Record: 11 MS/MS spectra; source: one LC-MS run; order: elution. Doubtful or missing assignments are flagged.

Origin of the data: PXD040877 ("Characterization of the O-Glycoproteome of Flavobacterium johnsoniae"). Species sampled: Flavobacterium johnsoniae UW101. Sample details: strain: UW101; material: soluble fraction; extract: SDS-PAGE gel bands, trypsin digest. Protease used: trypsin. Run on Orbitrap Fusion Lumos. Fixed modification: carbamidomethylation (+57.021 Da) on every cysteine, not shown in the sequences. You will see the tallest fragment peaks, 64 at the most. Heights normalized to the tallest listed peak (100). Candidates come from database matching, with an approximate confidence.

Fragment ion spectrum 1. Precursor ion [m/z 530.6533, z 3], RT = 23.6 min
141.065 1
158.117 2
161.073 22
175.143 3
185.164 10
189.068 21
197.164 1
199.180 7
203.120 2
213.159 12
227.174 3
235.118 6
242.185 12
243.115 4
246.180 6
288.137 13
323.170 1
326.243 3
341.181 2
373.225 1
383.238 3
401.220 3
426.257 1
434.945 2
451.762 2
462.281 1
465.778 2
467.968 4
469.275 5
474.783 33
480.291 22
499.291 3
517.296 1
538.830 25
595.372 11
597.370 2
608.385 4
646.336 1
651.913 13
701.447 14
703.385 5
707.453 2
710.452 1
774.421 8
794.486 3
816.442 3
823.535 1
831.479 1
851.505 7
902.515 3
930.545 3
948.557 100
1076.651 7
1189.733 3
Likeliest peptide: unknown

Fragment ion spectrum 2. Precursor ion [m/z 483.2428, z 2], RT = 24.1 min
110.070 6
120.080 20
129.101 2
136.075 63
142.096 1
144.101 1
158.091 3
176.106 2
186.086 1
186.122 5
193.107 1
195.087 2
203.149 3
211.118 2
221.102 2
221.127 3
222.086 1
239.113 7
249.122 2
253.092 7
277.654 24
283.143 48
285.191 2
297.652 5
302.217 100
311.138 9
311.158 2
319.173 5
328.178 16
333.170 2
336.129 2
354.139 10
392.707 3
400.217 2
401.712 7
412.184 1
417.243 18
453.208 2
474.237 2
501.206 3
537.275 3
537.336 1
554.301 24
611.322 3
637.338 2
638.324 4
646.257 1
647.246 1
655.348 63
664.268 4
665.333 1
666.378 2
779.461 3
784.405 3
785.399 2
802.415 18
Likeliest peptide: YFTHDVR(+28.03)
Est. probability: 0.90
Source protein: Fumarate hydratase class I (Fjoh_0881, A5FLK6); Protein's organism: Flavobacterium johnsoniae
Peak identities: y1+ = 203.149, y2+ = 302.217, y3+ = 417.243, y4+ = 554.301, y4++ = 277.654, y5+ = 655.348, y5++ = 328.178, y6+ = 802.415, y6++ = 401.712, b2+ = 311.138, b3+ = 412.184, b5+ = 664.268, y1-NH3+ = 186.122, y2-NH3+ = 285.191, y3-NH3+ = 400.217, y4-NH3+ = 537.275, y5-H2O+ = 637.338, y5-NH3+ = 638.324, y5-H2O++ = 319.173, y6-H2O+ = 784.405, y6-H2O++ = 392.707, b5-H2O+ = 646.257, a2+ = 283.143, prec-H2O++ = 474.237, internal TH-CO = 211.118, internal TH-H2O = 221.102, internal FT-CO = 221.127, internal TH = 239.113, internal FT = 249.122, internal HD = 253.092, internal THD-H2O = 336.129, internal THD = 354.139, internal THDV = 453.208, internal FTHD = 501.206, imm(H) = 110.070, imm(F) = 120.080, imm(Y) = 136.075

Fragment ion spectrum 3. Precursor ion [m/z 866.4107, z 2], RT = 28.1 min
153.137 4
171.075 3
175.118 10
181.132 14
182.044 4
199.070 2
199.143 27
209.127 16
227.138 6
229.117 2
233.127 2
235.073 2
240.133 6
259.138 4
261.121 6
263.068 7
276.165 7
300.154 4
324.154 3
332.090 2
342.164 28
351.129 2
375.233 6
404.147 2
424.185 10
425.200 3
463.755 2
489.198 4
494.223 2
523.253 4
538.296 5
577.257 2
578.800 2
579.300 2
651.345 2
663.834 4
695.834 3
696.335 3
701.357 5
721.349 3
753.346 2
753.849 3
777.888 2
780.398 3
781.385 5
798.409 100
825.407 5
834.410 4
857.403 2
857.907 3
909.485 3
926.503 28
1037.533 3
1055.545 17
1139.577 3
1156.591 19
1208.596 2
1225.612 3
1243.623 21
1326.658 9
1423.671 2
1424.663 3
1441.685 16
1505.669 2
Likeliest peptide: (+42.01)-ALDM(+15.99)STEKPYYVTR
Est. probability: 0.90
Source protein: DUF2911 domain-containing protein (Fjoh_2778, A5FG64); Protein's organism: Flavobacterium johnsoniae
Peak identities: y1+ = 175.118, y2+ = 276.165, y3+ = 375.233, y4+ = 538.296, y5+ = 701.357, y6+ = 798.409, y7+ = 926.503, y7++ = 463.755, y8+ = 1055.545, y9+ = 1156.591, y9++ = 578.800, y10+ = 1243.623, y11++ = 695.834, y12++ = 753.346, b2+ = 227.138, b3+ = 342.164, b4+ = 489.198, y2-NH3+ = 259.138, y6-H2O+ = 780.398, y6-NH3+ = 781.385, y7-NH3+ = 909.485, y8-H2O+ = 1037.533, y10-H2O+ = 1225.612, y11-CH4SO+ = 1326.658, y11-CH4SO++ = 663.834, y12-CH4SO+ = 1441.685, y12-CH4SO++ = 721.349, b2-H2O+ = 209.127, b3-H2O+ = 324.154, b4-CH4SO+ = 425.200, a2+ = 199.143, prec-CH4SO++ = 834.410, prec-H2O++ = 857.403, internal LD = 229.117, internal PY-CO = 233.127, internal M(+15.99)S = 235.073, internal PY = 261.121, internal DM(+15.99) = 263.068, internal PYY = 424.185, internal PYYV = 523.253, y9++ iso1 = 579.300, y11++ iso1 = 696.335, y12++ iso1 = 753.849, prec-H2O++ iso1 = 857.907

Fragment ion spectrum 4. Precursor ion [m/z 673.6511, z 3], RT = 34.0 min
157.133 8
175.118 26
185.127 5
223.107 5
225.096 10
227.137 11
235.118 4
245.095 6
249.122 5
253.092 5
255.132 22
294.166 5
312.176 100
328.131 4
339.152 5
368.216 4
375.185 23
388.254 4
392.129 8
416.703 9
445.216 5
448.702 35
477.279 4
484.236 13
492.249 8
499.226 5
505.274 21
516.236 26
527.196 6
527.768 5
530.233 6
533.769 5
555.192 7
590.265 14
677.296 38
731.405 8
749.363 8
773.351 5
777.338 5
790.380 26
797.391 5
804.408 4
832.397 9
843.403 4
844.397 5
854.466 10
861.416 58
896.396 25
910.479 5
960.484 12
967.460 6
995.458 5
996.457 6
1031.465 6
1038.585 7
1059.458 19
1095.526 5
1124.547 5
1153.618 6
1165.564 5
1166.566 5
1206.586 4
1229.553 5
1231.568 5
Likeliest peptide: (+42.01)-VEIHPMM(+15.99)YVALSYDHR
Est. probability: 0.65
Peak identities: y1+ = 175.118, y2+ = 312.176, y4+ = 590.265, y5+ = 677.296, y5++ = 339.152, y6+ = 790.380, y7+ = 861.416, y8+ = 960.484, b6+ = 749.363, b6++ = 375.185, b7+ = 896.396, b7++ = 448.702, b8+ = 1059.458, b8++ = 530.233, b10+ = 1229.553, y2-H2O+ = 294.166, y6-NH3+ = 773.351, y7-H2O+ = 843.403, y7-NH3+ = 844.397, y10-CH4SO+ = 1206.586, b7-CH4SO+ = 832.397, b8-CH4SO+ = 995.458, b10-CH4SO+ = 1165.564, a8+ = 1031.465, internal AL-CO = 157.133, internal AL = 185.127, internal DH-CO = 225.096, internal HP = 235.118, internal DH = 253.092, b8-CH4SO+ iso1 = 996.457, b10-CH4SO+ iso1 = 1166.566

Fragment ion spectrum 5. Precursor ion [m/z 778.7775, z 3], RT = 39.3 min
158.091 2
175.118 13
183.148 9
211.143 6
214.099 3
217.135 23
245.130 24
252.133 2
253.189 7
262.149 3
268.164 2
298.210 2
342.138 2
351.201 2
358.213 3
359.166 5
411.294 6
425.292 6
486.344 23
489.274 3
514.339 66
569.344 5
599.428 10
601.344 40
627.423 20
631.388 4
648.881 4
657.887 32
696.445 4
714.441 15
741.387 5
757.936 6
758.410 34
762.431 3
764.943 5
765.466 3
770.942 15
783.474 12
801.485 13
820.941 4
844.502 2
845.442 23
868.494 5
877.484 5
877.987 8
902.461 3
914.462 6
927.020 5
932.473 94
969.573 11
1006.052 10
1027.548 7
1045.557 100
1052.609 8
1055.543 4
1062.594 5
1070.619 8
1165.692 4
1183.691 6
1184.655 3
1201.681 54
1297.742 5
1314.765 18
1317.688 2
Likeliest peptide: IPLGTVISCIE(+14.02)LRPGQGAVIAR
Est. probability: 0.40
Peak identities: y1+ = 175.118, y9+ = 868.494, y11++ = 569.344, y15++ = 820.941, y16++ = 877.484, y17++ = 927.020, y19++ = 1006.052, y20++ = 1062.594, b2+ = 211.143, y1-NH3+ = 158.091, a2+ = 183.148, y16++ iso1 = 877.987

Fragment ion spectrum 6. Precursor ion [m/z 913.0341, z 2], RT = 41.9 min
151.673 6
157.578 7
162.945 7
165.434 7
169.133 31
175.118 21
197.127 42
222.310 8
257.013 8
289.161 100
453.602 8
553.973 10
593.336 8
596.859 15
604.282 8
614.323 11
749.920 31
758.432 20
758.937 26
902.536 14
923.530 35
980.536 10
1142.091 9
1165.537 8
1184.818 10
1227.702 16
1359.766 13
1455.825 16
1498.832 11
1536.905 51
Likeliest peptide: PVIPPELRPLVPLDGGR
Est. probability: 0.90
Source protein: DNA-directed RNA polymerase subunit beta' (rpoC, A5FIJ4); Protein's organism: Flavobacterium johnsoniae
Peak identities: y1+ = 175.118, y3+ = 289.161, y6+ = 614.323, y9+ = 923.530, y11++ = 596.859, y14++ = 758.432, b2+ = 197.127, b8+ = 902.536, b14+ = 1536.905, y14-NH3+ = 1498.832, y14-NH3++ = 749.920, a2+ = 169.133, internal PPELR = 593.336, y14++ iso1 = 758.937

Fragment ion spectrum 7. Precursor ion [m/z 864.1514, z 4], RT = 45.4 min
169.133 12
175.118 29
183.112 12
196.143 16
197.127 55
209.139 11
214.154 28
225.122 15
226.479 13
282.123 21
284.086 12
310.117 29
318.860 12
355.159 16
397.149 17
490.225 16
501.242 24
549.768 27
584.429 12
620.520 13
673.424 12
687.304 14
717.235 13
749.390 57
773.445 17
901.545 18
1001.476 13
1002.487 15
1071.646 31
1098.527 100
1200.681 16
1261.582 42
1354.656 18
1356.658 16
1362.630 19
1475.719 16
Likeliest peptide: QIEN(+0.98)GVVDAYTHVMEQYLTYPHDAFLQDR
Est. probability: 0.80
Peak identities: y1+ = 175.118, y6+ = 749.390, y8+ = 1001.476, y8++ = 501.242, y9+ = 1098.527, y9++ = 549.768, y10+ = 1261.582, y11+ = 1362.630, y12+ = 1475.719, b2-NH3+ = 225.122, a2+ = 214.154, y8+ iso1 = 1002.487

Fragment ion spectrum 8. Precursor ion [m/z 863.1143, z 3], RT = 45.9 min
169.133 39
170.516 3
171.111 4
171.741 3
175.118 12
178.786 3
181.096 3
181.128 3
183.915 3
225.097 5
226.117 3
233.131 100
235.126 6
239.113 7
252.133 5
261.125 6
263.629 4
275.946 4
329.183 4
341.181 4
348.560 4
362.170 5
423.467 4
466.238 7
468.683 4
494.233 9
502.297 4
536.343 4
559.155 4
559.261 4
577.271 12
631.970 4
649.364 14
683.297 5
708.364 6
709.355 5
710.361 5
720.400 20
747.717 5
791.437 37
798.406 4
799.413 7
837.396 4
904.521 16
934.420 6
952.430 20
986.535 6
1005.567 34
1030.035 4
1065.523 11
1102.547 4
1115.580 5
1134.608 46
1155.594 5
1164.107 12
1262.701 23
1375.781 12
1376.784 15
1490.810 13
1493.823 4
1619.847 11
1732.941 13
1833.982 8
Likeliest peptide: M(+15.99)IPTASHTLEDIKETLAAFE(+14.02)AIR
Est. probability: 0.85
Source protein: 8-amino-7-oxononanoate synthase (Fjoh_2419, A5FH75); Protein's organism: Flavobacterium johnsoniae
Peak identities: y1+ = 175.118, y4+ = 502.297, y5+ = 649.364, y6+ = 720.400, y7+ = 791.437, y8+ = 904.521, y9+ = 1005.567, y10+ = 1134.608, y11+ = 1262.701, y12+ = 1375.781, y13+ = 1490.810, y14+ = 1619.847, y15+ = 1732.941, y16+ = 1833.982, y20++ = 1115.580, y21++ = 1164.107, b2+ = 261.125, y21-NH3++ = 1155.594, a2+ = 233.131, internal SH = 225.097, internal HT = 239.113, internal AFE(+14.02) = 362.170, internal PTASH = 494.233, y12+ iso1 = 1376.784

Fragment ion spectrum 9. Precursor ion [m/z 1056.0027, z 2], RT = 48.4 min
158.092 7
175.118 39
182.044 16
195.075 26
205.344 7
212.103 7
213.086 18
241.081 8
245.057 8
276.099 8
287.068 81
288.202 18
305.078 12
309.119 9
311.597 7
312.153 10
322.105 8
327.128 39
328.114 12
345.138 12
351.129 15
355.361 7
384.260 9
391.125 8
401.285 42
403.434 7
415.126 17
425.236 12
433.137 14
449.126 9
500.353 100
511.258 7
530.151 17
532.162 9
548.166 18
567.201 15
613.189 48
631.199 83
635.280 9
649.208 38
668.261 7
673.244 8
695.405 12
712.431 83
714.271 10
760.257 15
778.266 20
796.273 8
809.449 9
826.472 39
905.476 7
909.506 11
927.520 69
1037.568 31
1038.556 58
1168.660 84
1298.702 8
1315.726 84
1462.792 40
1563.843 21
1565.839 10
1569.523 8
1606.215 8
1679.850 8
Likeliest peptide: (+42.01)-DM(+15.99)QDTFFIQTNPDVLLR
Est. probability: 0.85
Source protein: Phenylalanine--tRNA ligase alpha subunit (pheS, A5FLW1); Protein's organism: Flavobacterium johnsoniae
Peak identities: y1+ = 175.118, y2+ = 288.202, y3+ = 401.285, y4+ = 500.353, y6+ = 712.431, y7+ = 826.472, y8+ = 927.520, y10+ = 1168.660, y11+ = 1315.726, y12+ = 1462.792, y13+ = 1563.843, b2+ = 305.078, b3+ = 433.137, b4+ = 548.166, b5+ = 649.208, b6+ = 796.273, y1-NH3+ = 158.092, y3-NH3+ = 384.260, y6-NH3+ = 695.405, y7-NH3+ = 809.449, y8-H2O+ = 909.506, y9-H2O+ = 1037.568, y9-NH3+ = 1038.556, y11-NH3+ = 1298.702, b2-CH4SO+ = 241.081, b2-H2O+ = 287.068, b3-H2O+ = 415.126, b4-H2O+ = 530.151, b5-H2O+ = 631.199, b6-H2O+ = 778.266, internal NP = 212.103, internal PD = 213.086, internal M(+15.99)Q = 276.099, internal PDV = 312.153, internal NPD = 327.128, internal QDT = 345.138, internal M(+15.99)QD = 391.125, internal PDVL = 425.236

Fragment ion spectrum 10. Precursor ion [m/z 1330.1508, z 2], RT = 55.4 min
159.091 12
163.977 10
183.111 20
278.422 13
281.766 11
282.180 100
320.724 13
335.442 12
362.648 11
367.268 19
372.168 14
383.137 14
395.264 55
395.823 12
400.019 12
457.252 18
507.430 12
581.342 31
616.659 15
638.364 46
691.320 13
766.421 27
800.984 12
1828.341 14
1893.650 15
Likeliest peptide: (+26.02)-VGVIWGAGIGGLETFQEEVM(+15.99)YYAK
Est. probability: 0.40
Peak identities: b2+ = 183.111, b3+ = 282.180, b4+ = 395.264, b5+ = 581.342, b6+ = 638.364, b8+ = 766.421, a4+ = 367.268, internal WGAG = 372.168, imm(W) = 159.091

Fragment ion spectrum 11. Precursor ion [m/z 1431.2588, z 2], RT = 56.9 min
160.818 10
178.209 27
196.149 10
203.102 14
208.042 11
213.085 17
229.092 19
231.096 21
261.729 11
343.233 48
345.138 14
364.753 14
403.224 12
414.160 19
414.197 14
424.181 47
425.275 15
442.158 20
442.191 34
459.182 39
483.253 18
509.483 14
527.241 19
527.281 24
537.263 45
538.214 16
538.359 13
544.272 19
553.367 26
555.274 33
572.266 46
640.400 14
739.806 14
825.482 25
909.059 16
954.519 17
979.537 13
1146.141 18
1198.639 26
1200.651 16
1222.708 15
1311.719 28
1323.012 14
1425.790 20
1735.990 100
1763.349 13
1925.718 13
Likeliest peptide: TENNLPN(+0.98)GATIPTIIIMLENASPLPVK
Est. probability: 0.90
Source protein: Deoxyribose-phosphate aldolase (Fjoh_1656, A5FJC8); Protein's organism: Flavobacterium johnsoniae
Peak identities: y3+ = 343.233, y5+ = 553.367, y6+ = 640.400, y8+ = 825.482, y9+ = 954.519, y11+ = 1198.639, y12+ = 1311.719, y16+ = 1735.990, b2+ = 231.096, b3+ = 345.138, b4+ = 459.182, b5+ = 572.266, b2-H2O+ = 213.085, b4-NH3+ = 442.158, a2+ = 203.102, a5+ = 544.272, internal NN = 229.092, internal IPTI = 425.275, internal PN(+0.98)GAT = 442.191, internal PTIII = 538.359, internal PN(+0.98)GATI = 555.274